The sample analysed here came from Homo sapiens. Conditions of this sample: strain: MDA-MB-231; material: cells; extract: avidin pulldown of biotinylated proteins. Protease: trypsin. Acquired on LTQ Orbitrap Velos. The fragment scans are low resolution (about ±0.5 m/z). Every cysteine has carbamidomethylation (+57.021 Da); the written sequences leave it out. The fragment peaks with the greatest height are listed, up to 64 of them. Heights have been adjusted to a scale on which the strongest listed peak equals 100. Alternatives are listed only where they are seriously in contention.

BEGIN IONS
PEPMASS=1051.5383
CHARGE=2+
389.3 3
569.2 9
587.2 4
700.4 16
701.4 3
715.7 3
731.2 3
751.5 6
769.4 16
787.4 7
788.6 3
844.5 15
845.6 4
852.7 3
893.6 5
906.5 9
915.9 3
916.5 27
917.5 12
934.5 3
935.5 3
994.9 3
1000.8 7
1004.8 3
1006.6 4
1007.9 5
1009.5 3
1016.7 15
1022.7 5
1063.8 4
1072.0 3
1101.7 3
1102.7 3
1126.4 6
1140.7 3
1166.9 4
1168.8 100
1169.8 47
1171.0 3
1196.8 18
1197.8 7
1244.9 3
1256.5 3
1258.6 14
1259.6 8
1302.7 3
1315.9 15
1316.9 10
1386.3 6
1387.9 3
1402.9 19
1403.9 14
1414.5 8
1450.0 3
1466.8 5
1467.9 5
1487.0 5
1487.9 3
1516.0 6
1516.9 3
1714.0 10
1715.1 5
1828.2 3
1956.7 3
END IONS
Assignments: 389.3 y3 | 715.7 y6 | 844.5 y7 | 1000.8 y9 | 1168.8 y11 | 1315.9 y12 | 1402.9 y13 | 1516.0 y14 | 587.2 b5 | 700.4 b6 | 787.4 b7 | 934.5 b8 | 1258.6 b12 | 1387.9 b13 | 1487.0 b14 | 1714.0 b16 | 569.2 b5-H2O | 769.4 b7-H2O | 916.5 b8-H2O | 906.5 a8 | 701.4 b6 iso1 | 788.6 b7 iso1 | 845.6 y7 iso1 | 1169.8 y11 iso1 | 1259.6 b12 iso1 | 1316.9 y12 iso1 | 1403.9 y13 iso1 | 1487.9 b14 iso1 | 1516.9 y14 iso1
Top candidate: [Formyl]-VQDSEISFPAGVEVQVLEK [80%] / VQDS[Formyl]EISFPAGVEVQVLEK [5%]
Source protein: SH3 and PX domain-containing protein 2A (SH3PXD2A, Q5TCZ1); Protein positions: 854-872; Protein's organism: Homo sapiens